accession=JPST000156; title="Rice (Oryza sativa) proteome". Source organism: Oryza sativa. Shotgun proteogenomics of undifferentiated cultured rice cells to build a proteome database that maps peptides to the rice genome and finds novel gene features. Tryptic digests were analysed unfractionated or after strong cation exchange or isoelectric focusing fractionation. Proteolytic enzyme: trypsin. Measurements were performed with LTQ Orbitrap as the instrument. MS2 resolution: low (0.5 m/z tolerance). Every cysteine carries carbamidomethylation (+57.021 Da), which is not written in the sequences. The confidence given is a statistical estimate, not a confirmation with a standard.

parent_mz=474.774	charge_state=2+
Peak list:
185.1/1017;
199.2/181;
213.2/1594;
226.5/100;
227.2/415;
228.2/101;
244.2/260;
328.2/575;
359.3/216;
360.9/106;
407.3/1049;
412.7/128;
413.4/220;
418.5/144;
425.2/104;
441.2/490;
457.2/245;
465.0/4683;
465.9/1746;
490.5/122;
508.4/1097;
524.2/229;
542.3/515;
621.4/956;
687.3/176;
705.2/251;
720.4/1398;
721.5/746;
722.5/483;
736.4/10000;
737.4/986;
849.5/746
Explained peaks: 244.2 is y2, 407.3 is y3, 508.4 is y4, 621.4 is y5, 736.4 is y6, 849.5 is y7, 213.2 is b2, 328.2 is b3, 441.2 is b4, 542.3 is b5, 705.2 is b6, 227.2 is y2-NH3, 524.2 is b5-H2O, 185.1 is a2, 413.4 is a4, 737.4 is y6 13C
ID: VLDITYPK - 99%
PTMs: none; Molecular formula: C45H73N9O13; Backbone bonds with an ion: 6 of 7; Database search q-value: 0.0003; Order not fixed by the main ion series: P7-K8